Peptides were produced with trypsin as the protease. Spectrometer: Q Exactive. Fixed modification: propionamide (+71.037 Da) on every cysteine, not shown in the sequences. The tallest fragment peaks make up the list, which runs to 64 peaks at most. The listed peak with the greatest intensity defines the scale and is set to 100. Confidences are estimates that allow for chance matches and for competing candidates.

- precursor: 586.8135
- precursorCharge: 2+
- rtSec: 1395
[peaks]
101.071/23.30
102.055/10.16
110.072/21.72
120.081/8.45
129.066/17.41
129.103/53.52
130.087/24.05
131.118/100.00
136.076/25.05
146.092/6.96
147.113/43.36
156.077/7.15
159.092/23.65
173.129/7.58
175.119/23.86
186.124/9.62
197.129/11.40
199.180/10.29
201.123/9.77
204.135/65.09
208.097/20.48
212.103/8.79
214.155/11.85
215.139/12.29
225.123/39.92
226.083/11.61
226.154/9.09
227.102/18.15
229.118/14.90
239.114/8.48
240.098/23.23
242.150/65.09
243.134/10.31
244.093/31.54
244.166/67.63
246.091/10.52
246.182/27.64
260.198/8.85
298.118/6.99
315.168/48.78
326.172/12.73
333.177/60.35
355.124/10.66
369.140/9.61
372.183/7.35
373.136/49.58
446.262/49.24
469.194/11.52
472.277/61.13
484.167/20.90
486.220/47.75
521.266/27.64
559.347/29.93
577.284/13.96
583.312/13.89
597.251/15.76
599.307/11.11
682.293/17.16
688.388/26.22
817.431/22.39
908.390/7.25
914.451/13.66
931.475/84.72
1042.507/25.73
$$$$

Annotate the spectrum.
101.071 imm(Q), 102.055 imm(E), 129.103 y1-H2O, 130.087 y1-NH3, 147.113 y1, 186.124 y2-H2O, 204.135 y2, 214.155 a2, 215.139 int EL-CO, 225.123 b2-NH3, 226.083 int NE-H2O, 242.150 b2, 243.134 int EL, 244.093 int NE, 315.168 y3-H2O, 333.177 y3, 355.124 int NEE-H2O, 373.136 int NEE, 446.262 y4, 486.220 int NEEL, 521.266 y9-H2O++, 559.347 y5, 597.251 b5-NH3, 688.388 y6, 817.431 y7, 914.451 y8-NH3, 931.475 y8, 1042.507 y9-NH3

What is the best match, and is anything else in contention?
{"LQNEELIEGK": "99%"}